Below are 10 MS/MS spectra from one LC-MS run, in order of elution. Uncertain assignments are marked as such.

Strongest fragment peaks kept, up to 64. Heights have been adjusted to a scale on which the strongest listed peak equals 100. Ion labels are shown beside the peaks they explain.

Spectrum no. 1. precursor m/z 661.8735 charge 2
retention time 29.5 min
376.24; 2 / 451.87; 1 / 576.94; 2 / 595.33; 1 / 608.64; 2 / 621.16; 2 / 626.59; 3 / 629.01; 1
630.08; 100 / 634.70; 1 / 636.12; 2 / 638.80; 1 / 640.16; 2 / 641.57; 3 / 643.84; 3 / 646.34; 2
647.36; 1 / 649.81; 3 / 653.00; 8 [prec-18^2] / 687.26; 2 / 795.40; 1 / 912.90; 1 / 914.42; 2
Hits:
1. (+229.16)-DNVEM(+15.99)IK(+229.16) (fairly high)
PTMs: a TMT 6/10/11-plex tag on the N-terminus, oxidation on M5 and a TMT 6/10/11-plex tag on K7 | Mass error: +0.5 ppm | Bonds covered: 0 of 6 | Precursor neutral mass: 1321.732 Da

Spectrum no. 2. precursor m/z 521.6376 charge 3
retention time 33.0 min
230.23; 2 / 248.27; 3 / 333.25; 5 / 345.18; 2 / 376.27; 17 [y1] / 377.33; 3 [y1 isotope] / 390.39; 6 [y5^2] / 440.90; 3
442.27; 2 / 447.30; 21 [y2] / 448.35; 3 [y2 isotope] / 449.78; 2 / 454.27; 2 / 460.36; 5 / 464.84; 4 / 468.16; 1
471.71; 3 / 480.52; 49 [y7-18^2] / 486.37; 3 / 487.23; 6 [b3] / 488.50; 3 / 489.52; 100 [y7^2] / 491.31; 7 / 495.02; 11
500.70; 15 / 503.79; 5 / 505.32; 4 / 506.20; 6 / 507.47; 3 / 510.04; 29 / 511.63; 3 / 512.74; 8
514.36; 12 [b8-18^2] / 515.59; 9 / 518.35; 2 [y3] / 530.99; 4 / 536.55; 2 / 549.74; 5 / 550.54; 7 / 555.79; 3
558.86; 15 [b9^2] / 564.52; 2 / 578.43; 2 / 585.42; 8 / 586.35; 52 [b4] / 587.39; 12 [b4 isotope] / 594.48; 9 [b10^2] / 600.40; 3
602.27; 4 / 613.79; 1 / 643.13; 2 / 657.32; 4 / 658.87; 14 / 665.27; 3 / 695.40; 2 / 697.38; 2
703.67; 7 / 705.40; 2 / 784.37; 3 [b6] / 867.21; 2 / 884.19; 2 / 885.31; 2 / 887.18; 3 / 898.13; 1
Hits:
1. (+229.16)-VSAVPTNM(+15.99)AAK(+229.16) (high)
PTMs: a TMT 6/10/11-plex tag on the N-terminus, oxidation on M8 and a TMT 6/10/11-plex tag on K11 | Mass error: +0.4 ppm | Bonds covered: 6 of 10 | Precursor neutral mass: 1561.891 Da

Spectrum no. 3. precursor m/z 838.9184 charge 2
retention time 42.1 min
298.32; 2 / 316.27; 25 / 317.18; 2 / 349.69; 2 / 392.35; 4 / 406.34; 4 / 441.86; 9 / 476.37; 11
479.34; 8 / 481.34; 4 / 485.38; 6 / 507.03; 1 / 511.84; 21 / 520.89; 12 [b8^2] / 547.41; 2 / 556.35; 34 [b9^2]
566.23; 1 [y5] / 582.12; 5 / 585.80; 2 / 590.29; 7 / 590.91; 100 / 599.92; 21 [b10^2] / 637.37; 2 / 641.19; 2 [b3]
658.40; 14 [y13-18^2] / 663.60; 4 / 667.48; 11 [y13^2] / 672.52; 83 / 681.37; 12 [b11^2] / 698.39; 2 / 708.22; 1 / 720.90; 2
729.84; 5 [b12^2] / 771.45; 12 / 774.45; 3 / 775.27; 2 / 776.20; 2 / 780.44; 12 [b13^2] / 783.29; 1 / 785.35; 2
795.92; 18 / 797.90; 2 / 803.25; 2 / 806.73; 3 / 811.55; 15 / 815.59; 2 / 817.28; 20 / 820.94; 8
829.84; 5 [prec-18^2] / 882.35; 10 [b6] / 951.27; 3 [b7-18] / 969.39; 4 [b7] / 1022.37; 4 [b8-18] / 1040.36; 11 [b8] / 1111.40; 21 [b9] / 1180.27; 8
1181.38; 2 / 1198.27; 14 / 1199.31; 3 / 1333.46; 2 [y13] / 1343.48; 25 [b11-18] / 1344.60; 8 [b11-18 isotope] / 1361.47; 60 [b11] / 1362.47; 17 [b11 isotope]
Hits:
1. (+229.16)-NHC(+57.02)GIASAASYPTV (high)
PTMs: a TMT 6/10/11-plex tag on the N-terminus and carbamidomethylation on C3 | Mass error: +1.9 ppm | Bonds covered: 10 of 13 | Precursor neutral mass: 1675.822 Da

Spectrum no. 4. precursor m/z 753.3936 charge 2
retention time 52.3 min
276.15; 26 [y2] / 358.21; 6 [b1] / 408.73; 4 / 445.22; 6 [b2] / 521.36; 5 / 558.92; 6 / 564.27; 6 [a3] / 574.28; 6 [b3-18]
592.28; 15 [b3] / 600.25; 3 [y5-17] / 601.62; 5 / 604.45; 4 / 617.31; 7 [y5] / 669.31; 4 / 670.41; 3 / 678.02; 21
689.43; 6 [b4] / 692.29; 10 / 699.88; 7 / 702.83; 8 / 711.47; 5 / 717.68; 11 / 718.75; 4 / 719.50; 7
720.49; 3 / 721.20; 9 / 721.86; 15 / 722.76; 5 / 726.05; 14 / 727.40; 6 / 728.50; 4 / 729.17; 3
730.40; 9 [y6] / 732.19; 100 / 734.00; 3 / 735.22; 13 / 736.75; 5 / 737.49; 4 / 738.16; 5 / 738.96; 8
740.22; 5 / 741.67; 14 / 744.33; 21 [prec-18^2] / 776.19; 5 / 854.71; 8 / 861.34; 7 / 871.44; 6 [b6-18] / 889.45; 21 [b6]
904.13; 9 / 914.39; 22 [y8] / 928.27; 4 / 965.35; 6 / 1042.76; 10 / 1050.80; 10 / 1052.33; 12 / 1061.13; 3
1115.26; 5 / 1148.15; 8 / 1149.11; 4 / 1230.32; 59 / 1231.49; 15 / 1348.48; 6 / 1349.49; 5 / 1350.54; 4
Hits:
1. (+229.16)-QSFPSLPEDTR (high)
PTMs: a TMT 6/10/11-plex tag on the N-terminus | Mass error: +0.1 ppm | Bonds covered: 7 of 10 | Precursor neutral mass: 1504.773 Da

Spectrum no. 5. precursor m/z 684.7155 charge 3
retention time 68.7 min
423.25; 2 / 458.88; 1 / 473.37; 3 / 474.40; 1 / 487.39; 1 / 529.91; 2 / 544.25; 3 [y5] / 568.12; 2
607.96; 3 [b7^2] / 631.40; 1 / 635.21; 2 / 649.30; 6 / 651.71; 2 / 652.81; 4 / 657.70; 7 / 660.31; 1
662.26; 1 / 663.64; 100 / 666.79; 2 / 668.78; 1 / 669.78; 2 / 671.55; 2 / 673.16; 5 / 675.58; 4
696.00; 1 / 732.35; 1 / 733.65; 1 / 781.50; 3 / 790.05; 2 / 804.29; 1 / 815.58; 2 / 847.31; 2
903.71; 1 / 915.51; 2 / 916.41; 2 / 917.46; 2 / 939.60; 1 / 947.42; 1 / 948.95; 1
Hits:
1. (+229.16)-EK(+229.16)EAGLQM(+15.99)FGQLAR (fairly high)
PTMs: a TMT 6/10/11-plex tag on the N-terminus, a TMT 6/10/11-plex tag on K2 and oxidation on M8 | Mass error: +0.4 ppm | Bonds covered: 2 of 13 | Precursor neutral mass: 2051.125 Da

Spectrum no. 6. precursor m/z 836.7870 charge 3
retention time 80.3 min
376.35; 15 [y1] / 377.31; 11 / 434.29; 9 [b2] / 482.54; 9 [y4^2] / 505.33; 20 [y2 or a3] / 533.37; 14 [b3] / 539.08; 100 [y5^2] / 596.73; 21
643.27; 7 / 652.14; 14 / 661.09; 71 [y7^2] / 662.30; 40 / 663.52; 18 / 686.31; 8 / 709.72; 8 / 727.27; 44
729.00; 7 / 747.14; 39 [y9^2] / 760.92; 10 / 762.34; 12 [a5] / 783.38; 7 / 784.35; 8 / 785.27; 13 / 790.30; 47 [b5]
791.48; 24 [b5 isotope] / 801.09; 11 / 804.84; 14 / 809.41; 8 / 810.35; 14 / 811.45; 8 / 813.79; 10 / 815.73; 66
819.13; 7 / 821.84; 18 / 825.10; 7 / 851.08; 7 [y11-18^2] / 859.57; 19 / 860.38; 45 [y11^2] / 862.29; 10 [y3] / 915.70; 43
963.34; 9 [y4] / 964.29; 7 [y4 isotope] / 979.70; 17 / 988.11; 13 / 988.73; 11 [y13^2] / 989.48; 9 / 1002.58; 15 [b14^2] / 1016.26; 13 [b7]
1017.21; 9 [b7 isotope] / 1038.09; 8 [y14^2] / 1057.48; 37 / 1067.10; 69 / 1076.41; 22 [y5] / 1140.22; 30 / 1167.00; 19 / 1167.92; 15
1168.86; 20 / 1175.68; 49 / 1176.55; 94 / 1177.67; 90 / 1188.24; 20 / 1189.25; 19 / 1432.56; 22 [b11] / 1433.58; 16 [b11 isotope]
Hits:
1. (+229.16)-FGVEQPEGDEDLTK(+229.16)EK(+229.16) (high)
PTMs: a TMT 6/10/11-plex tag on the N-terminus, a TMT 6/10/11-plex tag on K14 and a TMT 6/10/11-plex tag on K16 | Mass error: +1.1 ppm | Bonds covered: 10 of 15 | Precursor neutral mass: 2507.339 Da

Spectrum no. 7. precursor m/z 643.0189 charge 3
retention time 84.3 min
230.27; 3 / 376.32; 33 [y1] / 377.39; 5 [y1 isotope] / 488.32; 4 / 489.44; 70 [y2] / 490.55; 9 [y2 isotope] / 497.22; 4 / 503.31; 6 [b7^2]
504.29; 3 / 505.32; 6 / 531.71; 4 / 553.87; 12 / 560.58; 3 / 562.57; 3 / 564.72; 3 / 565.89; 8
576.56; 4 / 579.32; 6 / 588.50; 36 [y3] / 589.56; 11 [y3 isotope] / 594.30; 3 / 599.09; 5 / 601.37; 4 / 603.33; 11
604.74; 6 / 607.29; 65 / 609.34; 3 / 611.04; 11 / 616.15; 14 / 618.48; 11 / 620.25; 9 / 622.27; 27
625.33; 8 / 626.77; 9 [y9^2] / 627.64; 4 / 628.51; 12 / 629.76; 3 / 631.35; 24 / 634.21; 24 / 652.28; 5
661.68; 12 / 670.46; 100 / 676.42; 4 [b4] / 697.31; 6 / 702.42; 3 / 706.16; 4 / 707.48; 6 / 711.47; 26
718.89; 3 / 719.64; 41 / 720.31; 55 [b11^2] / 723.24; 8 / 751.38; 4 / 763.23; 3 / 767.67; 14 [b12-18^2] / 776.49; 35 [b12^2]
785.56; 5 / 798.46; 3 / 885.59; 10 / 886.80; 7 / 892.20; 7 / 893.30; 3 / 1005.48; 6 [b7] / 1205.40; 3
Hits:
1. (+229.16)-TEESSELGNYVIK(+229.16) (high)
PTMs: a TMT 6/10/11-plex tag on the N-terminus and a TMT 6/10/11-plex tag on K13 | Mass error: -0.2 ppm | Bonds covered: 5 of 12 | Precursor neutral mass: 1926.035 Da

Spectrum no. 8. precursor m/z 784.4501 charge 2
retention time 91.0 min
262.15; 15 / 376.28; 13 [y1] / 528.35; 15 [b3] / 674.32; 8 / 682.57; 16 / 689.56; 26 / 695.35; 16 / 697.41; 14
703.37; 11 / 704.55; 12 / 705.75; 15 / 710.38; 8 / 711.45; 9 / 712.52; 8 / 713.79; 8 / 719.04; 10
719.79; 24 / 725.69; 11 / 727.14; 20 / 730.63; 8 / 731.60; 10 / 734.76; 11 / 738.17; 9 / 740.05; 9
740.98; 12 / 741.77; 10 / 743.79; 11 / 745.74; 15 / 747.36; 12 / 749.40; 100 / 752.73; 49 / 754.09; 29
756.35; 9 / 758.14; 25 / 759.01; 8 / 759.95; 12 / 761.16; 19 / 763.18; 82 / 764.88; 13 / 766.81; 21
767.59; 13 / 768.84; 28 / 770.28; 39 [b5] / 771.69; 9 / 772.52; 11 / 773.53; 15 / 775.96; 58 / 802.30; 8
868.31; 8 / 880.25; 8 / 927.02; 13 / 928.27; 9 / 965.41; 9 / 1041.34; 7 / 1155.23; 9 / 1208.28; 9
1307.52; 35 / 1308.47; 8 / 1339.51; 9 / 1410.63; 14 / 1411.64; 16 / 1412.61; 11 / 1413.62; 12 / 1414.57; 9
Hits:
1. (+229.16)-AINIEMYQK(+229.16) (low)
Precursor neutral mass: 1566.886 Da

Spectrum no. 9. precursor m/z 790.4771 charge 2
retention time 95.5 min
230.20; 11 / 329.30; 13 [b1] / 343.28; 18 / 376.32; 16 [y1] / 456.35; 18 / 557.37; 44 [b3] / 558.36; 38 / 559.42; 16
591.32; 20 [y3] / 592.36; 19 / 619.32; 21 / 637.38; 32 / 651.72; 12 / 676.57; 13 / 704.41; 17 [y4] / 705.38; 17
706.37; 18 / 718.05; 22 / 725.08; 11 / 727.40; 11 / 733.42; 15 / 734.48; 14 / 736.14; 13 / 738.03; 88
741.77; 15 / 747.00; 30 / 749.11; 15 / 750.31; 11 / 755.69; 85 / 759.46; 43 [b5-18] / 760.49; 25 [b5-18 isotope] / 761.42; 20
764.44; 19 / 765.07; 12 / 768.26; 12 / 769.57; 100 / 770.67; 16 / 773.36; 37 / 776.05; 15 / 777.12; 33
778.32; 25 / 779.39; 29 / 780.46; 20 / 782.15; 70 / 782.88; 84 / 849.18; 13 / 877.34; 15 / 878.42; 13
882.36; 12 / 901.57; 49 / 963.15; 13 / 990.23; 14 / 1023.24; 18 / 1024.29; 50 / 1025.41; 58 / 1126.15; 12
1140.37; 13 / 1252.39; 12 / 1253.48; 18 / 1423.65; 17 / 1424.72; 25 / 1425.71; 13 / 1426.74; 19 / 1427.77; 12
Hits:
1. (+229.16)-VLDGYVISQK(+229.16) (medium)
2. (+229.16)-DK(+229.16)GAIC(+57.02)TK(+229.16) (very low)
The evidence is split between these peptides.
Precursor neutral mass: 1578.940 Da

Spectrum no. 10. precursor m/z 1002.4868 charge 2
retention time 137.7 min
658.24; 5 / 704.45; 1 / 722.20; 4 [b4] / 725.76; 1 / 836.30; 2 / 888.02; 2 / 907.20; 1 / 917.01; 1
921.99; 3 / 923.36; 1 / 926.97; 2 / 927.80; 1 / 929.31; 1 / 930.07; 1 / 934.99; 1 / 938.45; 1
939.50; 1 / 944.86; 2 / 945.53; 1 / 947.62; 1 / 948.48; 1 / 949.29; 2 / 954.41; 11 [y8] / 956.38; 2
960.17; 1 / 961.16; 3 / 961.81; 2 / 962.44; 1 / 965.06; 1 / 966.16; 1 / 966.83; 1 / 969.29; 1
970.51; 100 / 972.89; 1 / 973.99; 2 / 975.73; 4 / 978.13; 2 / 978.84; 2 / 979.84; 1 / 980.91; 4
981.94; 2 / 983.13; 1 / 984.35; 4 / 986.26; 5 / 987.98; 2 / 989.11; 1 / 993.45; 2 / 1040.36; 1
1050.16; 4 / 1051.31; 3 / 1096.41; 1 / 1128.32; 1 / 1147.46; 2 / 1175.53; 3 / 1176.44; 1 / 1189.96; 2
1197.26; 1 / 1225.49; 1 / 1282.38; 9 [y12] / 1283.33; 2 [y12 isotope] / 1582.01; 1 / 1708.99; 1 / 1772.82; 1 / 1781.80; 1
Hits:
1. (+229.16)-EM(+15.99)TDGGVDFSFEVIGR (fairly high)
PTMs: a TMT 6/10/11-plex tag on the N-terminus and oxidation on M2 | Mass error: +4.1 ppm | Bonds covered: 2 of 15 | Precursor neutral mass: 2002.959 Da

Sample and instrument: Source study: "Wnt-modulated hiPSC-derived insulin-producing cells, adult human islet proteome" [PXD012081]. Biological source: Homo sapiens. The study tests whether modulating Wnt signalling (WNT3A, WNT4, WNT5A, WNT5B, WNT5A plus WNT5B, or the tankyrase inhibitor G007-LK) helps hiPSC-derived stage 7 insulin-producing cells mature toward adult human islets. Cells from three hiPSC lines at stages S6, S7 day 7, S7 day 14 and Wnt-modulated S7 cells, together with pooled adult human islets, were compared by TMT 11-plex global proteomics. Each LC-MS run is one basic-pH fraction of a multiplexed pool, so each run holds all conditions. Recorded for this sample: run type: fraction series; material: hiPSC-derived pancreatic endocrine cells and adult pancreatic islets (mixed in TMT pool); extract: basic pH reversed-phase peptide fraction. Digested with trypsin. The spectra come from Orbitrap Fusion, and fragmentation was by CID. Fragment masses are of low resolution, good to about 0.5 m/z.